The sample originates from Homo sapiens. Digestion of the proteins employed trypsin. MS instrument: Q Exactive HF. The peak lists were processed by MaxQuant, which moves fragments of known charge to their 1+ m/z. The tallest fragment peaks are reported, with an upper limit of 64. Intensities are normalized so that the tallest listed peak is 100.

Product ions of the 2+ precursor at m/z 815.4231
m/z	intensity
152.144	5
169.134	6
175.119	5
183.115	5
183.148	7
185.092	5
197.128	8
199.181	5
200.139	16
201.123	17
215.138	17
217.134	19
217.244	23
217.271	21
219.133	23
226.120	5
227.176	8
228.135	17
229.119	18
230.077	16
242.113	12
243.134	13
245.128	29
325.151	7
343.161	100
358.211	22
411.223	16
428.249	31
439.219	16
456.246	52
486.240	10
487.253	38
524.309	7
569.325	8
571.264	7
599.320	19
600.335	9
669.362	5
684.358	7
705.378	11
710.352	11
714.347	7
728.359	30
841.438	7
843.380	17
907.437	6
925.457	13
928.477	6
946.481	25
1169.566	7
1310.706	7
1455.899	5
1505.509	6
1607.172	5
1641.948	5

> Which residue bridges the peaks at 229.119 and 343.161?
Between the peaks lies a gap of 114.042, matching asparagine (N), for which the residue mass is 114.043.

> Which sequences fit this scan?
1. IDNLIDPGSPFLELS: 0.99

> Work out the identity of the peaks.
201.123 [a2] | 219.133 [y2] | 229.119 [b2] | 242.113 [internal PGS] | 325.151 [b3-H2O] | 343.161 [b3] | 358.211 [internal PFL] | 428.249 [a4] | 439.219 [b4-NH3] | 456.246 [b4] | 487.253 [internal PFLE] | 569.325 [b5] | 599.320 [internal PGSPFL] | 600.335 [internal PFLEL] | 684.358 [b6] | 705.378 [y6] | 907.437 [b9-H2O] | 925.457 [b9] | 928.477 [y9-H2O] | 946.481 [y9] | 1169.566 [b11]

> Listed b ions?
b2, b3, b4, b5, b6, b9 and b11.

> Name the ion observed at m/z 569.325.
It is b5 at m/z 569.325: the first 5 residues (IDNLI), charge 1+.